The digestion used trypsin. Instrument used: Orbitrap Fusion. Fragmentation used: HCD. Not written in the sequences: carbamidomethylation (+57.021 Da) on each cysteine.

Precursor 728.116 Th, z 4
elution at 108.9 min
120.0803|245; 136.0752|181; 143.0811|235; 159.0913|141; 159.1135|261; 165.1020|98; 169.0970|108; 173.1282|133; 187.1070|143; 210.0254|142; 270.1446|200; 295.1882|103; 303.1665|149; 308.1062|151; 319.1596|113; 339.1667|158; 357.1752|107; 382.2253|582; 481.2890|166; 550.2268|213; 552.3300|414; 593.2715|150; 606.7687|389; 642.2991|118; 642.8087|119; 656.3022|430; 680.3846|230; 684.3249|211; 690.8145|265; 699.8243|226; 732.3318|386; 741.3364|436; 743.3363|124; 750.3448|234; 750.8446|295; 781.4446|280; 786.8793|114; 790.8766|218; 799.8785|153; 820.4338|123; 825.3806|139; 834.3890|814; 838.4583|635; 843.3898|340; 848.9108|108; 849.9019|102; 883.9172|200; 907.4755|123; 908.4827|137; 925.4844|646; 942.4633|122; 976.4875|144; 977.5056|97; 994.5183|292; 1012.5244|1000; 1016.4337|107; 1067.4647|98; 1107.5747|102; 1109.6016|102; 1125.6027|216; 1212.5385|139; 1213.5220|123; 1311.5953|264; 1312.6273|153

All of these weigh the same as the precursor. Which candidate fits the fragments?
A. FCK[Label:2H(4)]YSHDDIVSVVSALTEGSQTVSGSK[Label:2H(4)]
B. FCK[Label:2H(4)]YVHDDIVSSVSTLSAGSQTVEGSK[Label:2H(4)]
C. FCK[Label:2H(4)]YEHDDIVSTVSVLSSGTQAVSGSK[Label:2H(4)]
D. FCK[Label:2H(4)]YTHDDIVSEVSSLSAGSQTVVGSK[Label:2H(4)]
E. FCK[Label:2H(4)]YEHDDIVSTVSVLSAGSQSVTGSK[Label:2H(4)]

The answer is C. b and y ions matched to peaks: 4 for A, 2 for B, 21 for C, 7 for D and 15 for E.

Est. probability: 0.99
Ions assigned:
y3	295.1882
y4	382.2253
y5	481.2890
y6	552.3300
y7	680.3846
y8	781.4446
y9	838.4583
y10	925.4844
y11	1012.5244
y12	1125.6027
b2	308.1062
b5	732.3318
b8(2+)	550.2268
b9	1212.5385
b9(2+)	606.7687
b10	1311.5953
b10(2+)	656.3022
b11(2+)	699.8243
b12(2+)	750.3448
b13(2+)	799.8785
b14(2+)	843.3898
y9-H2O	820.4338
y10-H2O	907.4755
y11-H2O	994.5183
b11-H2O(2+)	690.8145
b12-H2O(2+)	741.3364
b13-H2O(2+)	790.8766
b14-H2O(2+)	834.3890
b15-H2O(2+)	883.9172
int VS-CO	159.1135
int VS-H2O	169.0970
int VS	187.1070
Imm-F	120.0803
Imm-Y	136.0752
b12(2+) iso1	750.8446
y10-H2O iso1	908.4827